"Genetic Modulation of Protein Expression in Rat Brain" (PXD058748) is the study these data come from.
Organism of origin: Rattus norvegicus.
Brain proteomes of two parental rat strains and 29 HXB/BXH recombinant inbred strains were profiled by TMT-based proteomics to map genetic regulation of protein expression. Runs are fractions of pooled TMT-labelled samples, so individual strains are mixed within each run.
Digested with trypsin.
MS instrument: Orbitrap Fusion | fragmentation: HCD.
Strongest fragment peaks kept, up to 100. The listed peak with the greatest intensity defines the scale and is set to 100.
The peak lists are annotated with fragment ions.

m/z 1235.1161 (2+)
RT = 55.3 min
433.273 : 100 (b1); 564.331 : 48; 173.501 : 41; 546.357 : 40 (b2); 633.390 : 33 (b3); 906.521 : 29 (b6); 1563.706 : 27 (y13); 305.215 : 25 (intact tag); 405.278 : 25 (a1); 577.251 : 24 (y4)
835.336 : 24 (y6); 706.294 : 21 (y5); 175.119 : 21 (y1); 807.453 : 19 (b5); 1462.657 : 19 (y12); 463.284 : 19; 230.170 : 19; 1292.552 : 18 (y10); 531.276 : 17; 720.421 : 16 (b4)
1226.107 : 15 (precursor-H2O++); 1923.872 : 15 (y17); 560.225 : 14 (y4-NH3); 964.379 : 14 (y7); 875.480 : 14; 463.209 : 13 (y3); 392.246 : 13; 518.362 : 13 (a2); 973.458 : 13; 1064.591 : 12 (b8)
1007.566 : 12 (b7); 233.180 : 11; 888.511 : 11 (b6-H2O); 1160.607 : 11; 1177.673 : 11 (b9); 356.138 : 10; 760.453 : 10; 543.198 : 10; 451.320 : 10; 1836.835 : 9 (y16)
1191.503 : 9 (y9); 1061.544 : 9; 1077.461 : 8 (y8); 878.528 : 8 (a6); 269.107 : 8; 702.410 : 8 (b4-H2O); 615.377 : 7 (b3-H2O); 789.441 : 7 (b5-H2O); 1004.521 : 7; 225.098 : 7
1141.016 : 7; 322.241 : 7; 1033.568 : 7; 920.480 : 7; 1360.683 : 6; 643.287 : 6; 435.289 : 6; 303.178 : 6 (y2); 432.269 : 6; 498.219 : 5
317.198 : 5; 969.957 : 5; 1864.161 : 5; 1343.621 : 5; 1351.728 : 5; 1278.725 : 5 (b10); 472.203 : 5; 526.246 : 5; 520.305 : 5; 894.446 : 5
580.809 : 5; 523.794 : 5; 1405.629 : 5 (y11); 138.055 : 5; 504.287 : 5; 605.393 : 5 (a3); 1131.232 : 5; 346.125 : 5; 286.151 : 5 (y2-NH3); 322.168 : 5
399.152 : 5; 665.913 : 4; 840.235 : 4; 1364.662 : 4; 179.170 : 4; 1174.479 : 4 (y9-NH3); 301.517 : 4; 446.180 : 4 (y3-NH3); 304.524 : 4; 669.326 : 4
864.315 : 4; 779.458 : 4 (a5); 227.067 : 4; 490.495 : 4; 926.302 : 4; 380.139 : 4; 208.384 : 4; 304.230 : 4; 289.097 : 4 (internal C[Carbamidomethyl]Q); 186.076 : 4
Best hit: [TMTpro]-QLSSSVTGLTNIEEENC[Carbamidomethyl]QR
Probability: 0.99
Formula: C94[13C]7H170N28[15N]2O39S
Calculated monoisotopic mass: 2468.2138 Da
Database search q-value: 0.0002
Taxon: Rattus norvegicus
Residues whose order the peaks leave open: none